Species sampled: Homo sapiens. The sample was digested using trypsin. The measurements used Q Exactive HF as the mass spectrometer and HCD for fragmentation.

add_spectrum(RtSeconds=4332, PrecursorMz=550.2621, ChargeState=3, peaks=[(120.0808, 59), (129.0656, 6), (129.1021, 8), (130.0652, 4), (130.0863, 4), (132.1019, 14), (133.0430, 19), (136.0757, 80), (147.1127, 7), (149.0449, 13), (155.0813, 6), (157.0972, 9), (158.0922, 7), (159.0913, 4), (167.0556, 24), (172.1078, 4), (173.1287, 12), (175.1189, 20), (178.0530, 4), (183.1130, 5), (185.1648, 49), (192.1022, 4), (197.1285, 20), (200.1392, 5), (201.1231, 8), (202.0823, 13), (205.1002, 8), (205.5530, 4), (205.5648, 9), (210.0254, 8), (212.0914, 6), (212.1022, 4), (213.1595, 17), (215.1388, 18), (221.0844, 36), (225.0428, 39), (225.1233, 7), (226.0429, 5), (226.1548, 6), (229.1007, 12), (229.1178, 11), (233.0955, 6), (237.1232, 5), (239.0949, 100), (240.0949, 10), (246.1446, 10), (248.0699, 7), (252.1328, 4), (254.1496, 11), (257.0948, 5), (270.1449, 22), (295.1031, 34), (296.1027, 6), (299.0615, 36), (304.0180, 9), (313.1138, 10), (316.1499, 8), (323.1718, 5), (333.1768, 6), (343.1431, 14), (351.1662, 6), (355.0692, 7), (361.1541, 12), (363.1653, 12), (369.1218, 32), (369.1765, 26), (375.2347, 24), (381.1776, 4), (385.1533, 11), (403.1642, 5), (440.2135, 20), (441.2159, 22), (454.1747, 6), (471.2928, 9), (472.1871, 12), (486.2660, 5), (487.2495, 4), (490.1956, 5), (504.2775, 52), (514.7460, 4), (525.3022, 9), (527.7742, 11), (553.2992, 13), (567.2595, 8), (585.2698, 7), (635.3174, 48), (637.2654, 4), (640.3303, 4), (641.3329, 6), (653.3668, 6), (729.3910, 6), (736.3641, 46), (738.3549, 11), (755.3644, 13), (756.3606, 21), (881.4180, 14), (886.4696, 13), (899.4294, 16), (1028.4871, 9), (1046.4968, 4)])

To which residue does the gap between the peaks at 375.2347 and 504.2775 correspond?
Gap 129.0428: glutamate (E), residue mass 129.0426.

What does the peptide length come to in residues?
Number of residues: 13.

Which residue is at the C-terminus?
R, that is, arginine.

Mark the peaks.
  175.1189 y1+
  375.2347 y3+
  504.2775 y4+
  635.3174 y5+
  736.3641 y6+
  899.4294 y7+
  1046.4968 y8+
  403.1642 b3+
  490.1956 b4+
  158.0922 y1-NH3+
  486.2660 y4-H2O+
  487.2495 y4-NH3+
  881.4180 y7-H2O+
  441.2159 y7-H2O++
  1028.4871 y8-H2O+
  514.7460 y8-H2O++
  225.1233 b2-H2O+
  385.1533 b3-H2O+
  472.1871 b4-H2O+
  585.2698 b5-H2O+
  215.1388 a2+
  343.1431 int. IC[+57.0215]S-H2O
  361.1541 int. IC[+57.0215]S
  120.0808 imm(F)
  133.0430 imm(C(cam))
  136.0757 imm(Y)

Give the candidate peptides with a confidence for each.
EIC[+57.0215]SLFYTMESLR
Conf.: very strong, 99%